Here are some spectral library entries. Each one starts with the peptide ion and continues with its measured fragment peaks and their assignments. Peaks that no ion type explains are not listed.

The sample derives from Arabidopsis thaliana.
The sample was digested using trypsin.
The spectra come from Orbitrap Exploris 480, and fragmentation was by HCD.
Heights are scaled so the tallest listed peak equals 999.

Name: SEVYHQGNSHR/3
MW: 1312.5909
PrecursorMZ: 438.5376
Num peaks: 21
136.076 318 immonium Y
175.120 401 y(1)
189.088 950 a(2)
217.083 772 b(2)
266.126 154 internal HQ
273.135 122 internal YH-28
301.131 384 internal YH
312.179 125 y(2)
399.212 113 y(3)
400.199 224 internal VYH
418.201 796 y(7)^2
429.189 82 internal YHQ
491.222 261 y(8)-17^2
499.733 480 y(8)^2
549.269 466 y(9)^2
570.275 718 y(5)
604.785 195 y(10)-18^2
680.324 160 y(6)-18
681.313 158 y(6)-17
698.335 999 y(6)
835.400 412 y(7)
P(correct): 99%

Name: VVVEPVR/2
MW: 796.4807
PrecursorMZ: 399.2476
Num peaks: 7
171.150 999 a(2)
197.129 62 internal PV
199.145 826 b(2)
250.646 140 y(4)^2
500.284 912 y(4)
599.352 573 y(5)
698.419 91 y(6)
P(correct): 85%